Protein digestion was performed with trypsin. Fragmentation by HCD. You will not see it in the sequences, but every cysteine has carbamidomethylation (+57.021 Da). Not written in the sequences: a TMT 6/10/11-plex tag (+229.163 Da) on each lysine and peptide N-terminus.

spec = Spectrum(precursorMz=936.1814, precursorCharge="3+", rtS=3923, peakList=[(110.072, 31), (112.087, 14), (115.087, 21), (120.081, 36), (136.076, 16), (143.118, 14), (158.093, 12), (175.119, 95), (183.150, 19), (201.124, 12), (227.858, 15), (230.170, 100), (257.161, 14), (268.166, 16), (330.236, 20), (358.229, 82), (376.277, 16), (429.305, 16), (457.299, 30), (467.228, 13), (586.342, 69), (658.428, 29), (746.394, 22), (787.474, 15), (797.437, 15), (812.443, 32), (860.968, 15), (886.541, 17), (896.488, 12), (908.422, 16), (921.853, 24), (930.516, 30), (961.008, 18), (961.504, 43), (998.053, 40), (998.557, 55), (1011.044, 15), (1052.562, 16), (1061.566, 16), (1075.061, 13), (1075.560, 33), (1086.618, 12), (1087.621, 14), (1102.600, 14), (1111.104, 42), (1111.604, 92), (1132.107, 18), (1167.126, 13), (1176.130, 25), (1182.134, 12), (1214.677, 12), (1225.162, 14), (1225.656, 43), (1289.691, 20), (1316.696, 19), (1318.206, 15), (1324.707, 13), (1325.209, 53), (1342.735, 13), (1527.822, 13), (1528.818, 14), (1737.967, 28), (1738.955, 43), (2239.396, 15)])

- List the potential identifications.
  QVEPETRPLGQQQAEVELTAVVR (almost certain, 99%)

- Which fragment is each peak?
  imm. R-NH3: 112.087
y1-NH3: 158.093
y1: 175.119
intact tag: 230.170
y2-NH3: 257.161
internal PLG: 268.166
a1: 330.236
b1: 358.229
a2: 429.305
b2: 457.299
b3: 586.342
y6: 658.428
y7: 787.474
b5: 812.443
b13^2+: 860.968
y8: 886.541
b14^2+: 896.488
precursor-NH3^3+: 930.516
b15^2+: 961.008
y18^2+: 998.053
y9-NH3: 998.557
b7-NH3: 1052.562
b17^2+: 1075.061
y10: 1086.618
y10 isotope: 1087.621
y20-NH3^2+: 1102.600
y20^2+: 1111.104
y20^2+ isotope: 1111.604
y21-NH3^2+: 1167.126
b19^2+: 1182.134
y11: 1214.677
y22^2+: 1225.162
y12: 1342.735
y14: 1527.822
y14 isotope: 1528.818
y16: 1737.967